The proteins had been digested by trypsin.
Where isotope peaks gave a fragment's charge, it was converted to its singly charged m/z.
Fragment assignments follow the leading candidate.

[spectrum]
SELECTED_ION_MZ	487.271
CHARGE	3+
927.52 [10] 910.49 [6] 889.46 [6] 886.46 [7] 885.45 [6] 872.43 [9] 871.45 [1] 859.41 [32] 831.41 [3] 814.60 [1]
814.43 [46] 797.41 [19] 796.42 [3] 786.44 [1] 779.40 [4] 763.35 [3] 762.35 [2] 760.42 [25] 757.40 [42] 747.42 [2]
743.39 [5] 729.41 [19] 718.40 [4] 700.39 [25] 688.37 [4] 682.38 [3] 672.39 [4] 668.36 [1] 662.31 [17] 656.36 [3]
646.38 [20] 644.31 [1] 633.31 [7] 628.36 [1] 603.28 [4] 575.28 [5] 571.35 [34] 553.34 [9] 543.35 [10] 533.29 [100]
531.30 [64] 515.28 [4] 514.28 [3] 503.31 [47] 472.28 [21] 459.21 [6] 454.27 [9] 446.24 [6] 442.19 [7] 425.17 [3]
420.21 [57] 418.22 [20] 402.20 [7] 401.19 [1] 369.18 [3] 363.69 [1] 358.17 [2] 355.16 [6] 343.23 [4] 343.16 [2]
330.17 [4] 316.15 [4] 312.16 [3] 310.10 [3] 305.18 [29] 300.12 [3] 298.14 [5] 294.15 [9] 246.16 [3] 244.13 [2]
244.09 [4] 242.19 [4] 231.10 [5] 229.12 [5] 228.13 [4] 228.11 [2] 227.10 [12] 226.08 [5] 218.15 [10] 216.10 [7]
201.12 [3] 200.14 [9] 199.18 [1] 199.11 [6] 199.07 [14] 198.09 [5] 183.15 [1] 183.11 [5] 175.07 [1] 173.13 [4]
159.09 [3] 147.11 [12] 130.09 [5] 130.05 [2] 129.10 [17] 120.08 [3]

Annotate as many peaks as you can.
y5 (533.29), y4 (420.21), b7 (814.43), b5 (571.35), y3 (305.18), y7 (760.42), b6 (700.39), b4 (472.28), y6 (646.38), b7-NH3 (797.41), y1-H2O (129.10), y1 (147.11), y2 (218.15), b8 (927.52), a5 (543.35), b5-H2O (553.34), y8-NH3 (872.43), y2-H2O (200.14), b4-H2O (454.27), int EN-CO (216.10), y4-H2O (402.20), int TEVE (459.21), y8 (889.46), b8-NH3 (910.49), int LDS-H2O (298.14), y7-NH3 (743.39), int EN-H2O (226.08), int TE (231.10), y1-NH3 (130.09), int EV (229.12), int TEV (330.17), int NI (228.13), y5-H2O (515.28), int EN (244.09), int LDS (316.15), b3 (343.23), a6 (672.39), b2 (242.19), b7-H2O (796.42), y2-NH3 (201.12), b6-H2O (682.38), int TEV-H2O (312.16), int VEN (343.16), a7 (786.44), y8-H2O (871.45)

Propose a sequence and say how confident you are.
1. KLTEVENILDSAK, 99%